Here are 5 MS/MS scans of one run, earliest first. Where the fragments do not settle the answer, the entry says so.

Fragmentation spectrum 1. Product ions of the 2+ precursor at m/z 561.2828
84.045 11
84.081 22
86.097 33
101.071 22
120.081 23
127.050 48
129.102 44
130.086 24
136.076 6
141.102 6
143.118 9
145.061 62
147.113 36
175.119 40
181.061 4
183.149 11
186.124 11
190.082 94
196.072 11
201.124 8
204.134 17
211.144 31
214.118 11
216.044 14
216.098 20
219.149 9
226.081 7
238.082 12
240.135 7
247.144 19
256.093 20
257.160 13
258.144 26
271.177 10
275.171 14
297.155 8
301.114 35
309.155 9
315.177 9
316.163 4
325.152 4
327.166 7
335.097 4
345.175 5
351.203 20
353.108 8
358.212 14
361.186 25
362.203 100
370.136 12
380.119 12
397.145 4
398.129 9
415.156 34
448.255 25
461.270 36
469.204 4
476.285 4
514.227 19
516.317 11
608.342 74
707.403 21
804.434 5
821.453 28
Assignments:
y1	147.113
y2	275.171
y3	362.203
y4	461.270
y5	608.342
y6	707.403
y7	821.453
b2	301.114
b3	415.156
b4	514.227
y1-H2O	129.102
y1-NH3	130.086
y2-H2O	257.160
y2-NH3	258.144
y3-NH3	345.175
b3-H2O	397.145
b3-NH3	398.129
a1	145.061
int(NV-CO)	186.124
int(NV)	214.118
int(SQ)	216.098
int(VF-CO)	219.149
int(VF)	247.144
int(NVF)	361.186
imm. Q-NH3	84.045
imm. K-NH3	84.081
imm. Q	101.071
imm. F	120.081
Best hit: [Carbamidomethyl]-DQNVFVSQK
Estimated confidence: favoured
Lower-ranked matches: -

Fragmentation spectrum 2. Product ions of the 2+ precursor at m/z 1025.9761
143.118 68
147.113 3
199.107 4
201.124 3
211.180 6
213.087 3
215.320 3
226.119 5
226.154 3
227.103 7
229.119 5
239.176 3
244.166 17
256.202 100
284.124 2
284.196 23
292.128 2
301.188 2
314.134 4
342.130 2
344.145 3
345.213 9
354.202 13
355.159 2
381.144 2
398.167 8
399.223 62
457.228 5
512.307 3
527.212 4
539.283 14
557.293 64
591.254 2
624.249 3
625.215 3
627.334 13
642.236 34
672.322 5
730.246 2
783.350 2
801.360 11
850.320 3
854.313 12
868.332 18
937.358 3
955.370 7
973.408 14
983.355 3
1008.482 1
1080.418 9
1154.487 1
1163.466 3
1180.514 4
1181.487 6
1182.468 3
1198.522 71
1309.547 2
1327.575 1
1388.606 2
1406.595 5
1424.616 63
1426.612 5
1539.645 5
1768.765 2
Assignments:
y1	147.113
y2	244.166
y3	345.213
y5	557.293
y6	672.322
y7	801.360
y9	973.408
y11	1198.522
y12	1327.575
y13	1424.616
y14	1539.645
b2	284.196
b3	399.223
b4	512.307
b5	627.334
y2-H2O	226.154
y5-H2O	539.283
y7-H2O	783.350
y11-H2O	1180.514
y11-NH3	1181.487
y11-NH3(2+)	591.254
y12-H2O	1309.547
y13-H2O	1406.595
a1	143.118
a2	256.202
int(TP)	199.107
int(LD-CO)	201.124
int(DP)	213.087
int(PQ)	226.119
int(PE)	227.103
int(LD)	229.119
int(PDT)	314.134
int(DPE)	342.130
int(DLD)	344.145
int(EPQ)	355.159
int(PQGD)	398.167
int(LDLD)	457.228
int(PQGDE)	527.212
int(PQGDED)	642.236
Best hit: [Carbamidomethyl]-LLDLDPEPQGDEDPDTPK
Estimated confidence: favoured
Lower-ranked matches: -

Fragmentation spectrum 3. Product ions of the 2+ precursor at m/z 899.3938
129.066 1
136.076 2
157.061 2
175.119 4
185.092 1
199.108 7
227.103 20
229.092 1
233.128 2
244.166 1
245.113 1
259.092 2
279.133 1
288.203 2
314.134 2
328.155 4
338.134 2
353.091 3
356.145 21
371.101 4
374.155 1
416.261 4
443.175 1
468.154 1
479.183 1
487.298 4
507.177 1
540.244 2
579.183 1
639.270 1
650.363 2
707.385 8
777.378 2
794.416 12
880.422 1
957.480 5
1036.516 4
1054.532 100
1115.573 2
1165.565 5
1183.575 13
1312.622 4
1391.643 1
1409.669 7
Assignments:
y1	175.119
y2	288.203
y4	416.261
y5	487.298
y6	650.363
y7	707.385
y8	794.416
y9	957.480
y10	1054.532
y11	1183.575
y12	1312.622
y13	1409.669
y10-H2O	1036.516
y11-H2O	1165.565
b4-H2O	371.101
b5-H2O	468.154
int(AG)	129.066
int(SP)	185.092
int(PE-CO)	199.108
int(PE)	227.103
int(EE)	259.092
int(SPE)	314.134
int(PEE-H2O)	338.134
int(PEE)	356.145
int(SPEE)	443.175
imm. Y	136.076
Best hit: C[Pyro-carbamidomethyl]ASSPEEPYSGYAGALR
Estimated confidence: favoured
Lower-ranked matches: -

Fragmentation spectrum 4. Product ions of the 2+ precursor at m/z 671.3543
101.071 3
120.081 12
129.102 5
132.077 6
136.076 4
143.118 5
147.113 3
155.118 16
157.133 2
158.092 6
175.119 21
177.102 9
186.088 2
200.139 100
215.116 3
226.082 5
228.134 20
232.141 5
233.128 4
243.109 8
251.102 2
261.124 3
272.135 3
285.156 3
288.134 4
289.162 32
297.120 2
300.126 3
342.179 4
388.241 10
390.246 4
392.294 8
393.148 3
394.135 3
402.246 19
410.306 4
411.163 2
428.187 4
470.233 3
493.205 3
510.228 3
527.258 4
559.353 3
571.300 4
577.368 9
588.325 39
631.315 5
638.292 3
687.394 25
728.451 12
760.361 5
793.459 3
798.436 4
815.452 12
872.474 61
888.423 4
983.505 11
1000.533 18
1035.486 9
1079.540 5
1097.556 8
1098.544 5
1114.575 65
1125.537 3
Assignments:
y1	175.119
y2	232.141
y3	289.162
y4	402.246
y5	588.325
y6	687.394
y7	815.452
y8	872.474
y9	1000.533
y10	1114.575
b2	228.134
b3	342.179
b4	470.233
b5	527.258
y1-NH3	158.092
y2-NH3	215.116
y3-NH3	272.135
y5-NH3	571.300
y9-NH3	983.505
y10-NH3	1097.556
b5-NH3	510.228
b6-NH3	638.292
a2	200.139
int(QG)	186.088
int(NQ)	243.109
int(GQV)	285.156
int(NQGQ)	428.187
imm. Q	101.071
Best hit: [Carbamidomethyl]-GINQGQVWIGGR
Estimated confidence: favoured
Lower-ranked matches: -

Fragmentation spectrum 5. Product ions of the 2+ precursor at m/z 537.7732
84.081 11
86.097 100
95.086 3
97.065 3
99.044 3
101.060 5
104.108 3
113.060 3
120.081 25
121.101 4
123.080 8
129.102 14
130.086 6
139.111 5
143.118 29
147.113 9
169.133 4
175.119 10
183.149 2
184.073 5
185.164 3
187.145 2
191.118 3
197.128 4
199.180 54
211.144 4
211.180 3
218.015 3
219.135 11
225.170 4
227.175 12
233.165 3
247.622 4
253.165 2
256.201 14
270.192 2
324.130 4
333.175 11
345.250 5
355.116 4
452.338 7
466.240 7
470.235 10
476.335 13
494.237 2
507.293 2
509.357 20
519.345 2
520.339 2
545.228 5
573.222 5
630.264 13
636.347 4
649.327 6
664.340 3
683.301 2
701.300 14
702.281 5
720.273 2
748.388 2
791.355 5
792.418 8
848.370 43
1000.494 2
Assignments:
y1	147.113
y2	333.175
y3	470.235
y4	630.264
y5	701.300
y6	848.370
b2	227.175
y1-H2O	129.102
y1-NH3	130.086
y5-H2O	683.301
a2	199.180
int(HE[Carbamidomethyl])	324.130
imm. K-NH3	84.081
imm. L/I	86.097
imm. F	120.081
Best hit: LIFAC[Carbamidomethyl]HE[Carbamidomethyl]K
Estimated confidence: uncertain
Lower-ranked matches: LIFAC[Carbamidomethyl]H[Carbamidomethyl]EK [outside chance]
The doubt is over which residue is modified.

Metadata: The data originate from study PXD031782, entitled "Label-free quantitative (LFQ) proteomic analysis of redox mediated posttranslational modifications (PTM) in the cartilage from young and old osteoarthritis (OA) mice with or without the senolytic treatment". The biological source of the sample is Mus musculus. The study asks whether intra-articular senolytic treatment (UBX0101, a p53/MDM2 interaction inhibitor) changes oxidative post-translational modifications (advanced glycation and lipoxidation end products) and protein abundance in knee joint cartilage of young and aged mice with surgically induced osteoarthritis. Young (10 week) and aged (19 month) male mice received anterior cruciate ligament transection and then vehicle or UBX0101 injections, and cartilage proteins were analysed by label-free proteomics. Recorded for this sample: strain: C57BL/6; material: knee joint cartilage; health: osteoarthritis (anterior cruciate ligament transection). Enzymatic digestion was performed using trypsin. These spectra were measured on Q Exactive HF.